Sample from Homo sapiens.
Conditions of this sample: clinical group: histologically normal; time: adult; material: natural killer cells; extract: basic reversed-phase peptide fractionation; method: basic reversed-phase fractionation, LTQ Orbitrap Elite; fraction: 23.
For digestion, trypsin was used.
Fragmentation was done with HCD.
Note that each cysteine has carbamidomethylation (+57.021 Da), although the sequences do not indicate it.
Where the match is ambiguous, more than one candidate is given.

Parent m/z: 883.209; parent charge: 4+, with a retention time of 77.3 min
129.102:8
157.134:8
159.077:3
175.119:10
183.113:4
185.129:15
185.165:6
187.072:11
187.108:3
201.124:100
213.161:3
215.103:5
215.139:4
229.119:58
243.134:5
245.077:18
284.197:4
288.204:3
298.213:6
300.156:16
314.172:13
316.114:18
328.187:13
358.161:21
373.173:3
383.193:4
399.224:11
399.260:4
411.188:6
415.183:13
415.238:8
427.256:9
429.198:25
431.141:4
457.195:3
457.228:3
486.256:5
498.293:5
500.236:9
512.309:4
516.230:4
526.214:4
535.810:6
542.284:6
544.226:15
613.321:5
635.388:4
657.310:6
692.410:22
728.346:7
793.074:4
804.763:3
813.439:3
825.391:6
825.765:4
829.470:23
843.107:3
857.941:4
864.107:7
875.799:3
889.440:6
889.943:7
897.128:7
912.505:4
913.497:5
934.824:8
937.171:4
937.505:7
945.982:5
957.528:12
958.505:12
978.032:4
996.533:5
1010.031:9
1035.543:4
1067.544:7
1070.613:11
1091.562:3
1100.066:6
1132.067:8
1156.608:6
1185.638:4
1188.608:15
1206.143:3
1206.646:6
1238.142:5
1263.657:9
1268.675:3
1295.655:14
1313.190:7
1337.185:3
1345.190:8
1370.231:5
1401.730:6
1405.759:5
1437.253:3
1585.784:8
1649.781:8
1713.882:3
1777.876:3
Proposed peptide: DLADELALVDVIEDKLKGEM(+15.99)MDLQHGSLFLR (confidence 0.50); or DLADELALVDVIEDKLKGEMM(+15.99)DLQHGSLFLR (confidence 0.45)
The site of the modification is ambiguous.
Protein match: L-lactate dehydrogenase A chain (LDHA, P00338)
Taxon: Homo sapiens
Assigned peaks (best match): 175.119 y1, 288.204 y2, 635.388 y5, 692.410 y6, 829.470 y7, 415.238 y7^2, 957.528 y8, 1070.613 y9, 535.810 y9^2, 1185.638 y10, 1649.781 y14, 825.391 y14^2, 1777.876 y15, 889.440 y15^2, 945.982 y16^2, 1010.031 y17^2, 1067.544 y18^2, 1132.067 y19^2, 1188.608 y20^2, 1238.142 y21^2, 825.765 y21^3, 1295.655 y22^2, 864.107 y22^3, 1345.190 y23^2, 897.128 y23^3, 1401.730 y24^2, 934.824 y24^3, 1437.253 y25^2, 958.505 y25^3, 229.119 b2, 300.156 b3, 415.183 b4, 544.226 b5, 657.310 b6, 728.346 b7, 1585.784 y14-CH4SO, 1713.882 y15-CH4SO, 978.032 y17-CH4SO^2, 1035.543 y18-CH4SO^2, 1100.066 y19-CH4SO^2, 1156.608 y20-CH4SO^2, 1206.143 y21-CH4SO^2, 1263.657 y22-CH4SO^2, 1313.190 y23-CH4SO^2, 526.214 b5-H2O, 201.124 a2, 516.230 a5, 157.134 internal-LA-CO, 159.077 internal-AD-CO, 185.129 internal-LA, 185.165 internal-LV-CO, 187.072 internal-AD, 187.108 internal-VD-CO, 213.161 internal-LV, 215.103 internal-VD, 215.139 internal-EL-CO, 243.134 internal-EL, 245.077 internal-DE, 284.197 internal-ALV, 298.213 internal-LAL, 314.172 internal-ELA, 316.114 internal-ADE, 328.187 internal-LVD, 358.161 internal-DEL, 373.173 internal-EDK, 399.224 internal-ALVD, 427.256 internal-ELAL, 429.198 internal-LADE, 457.228 internal-DVIE, 486.256 internal-IEDK, 889.943 y15^2 13C, 1206.646 y21-CH4SO^2 13C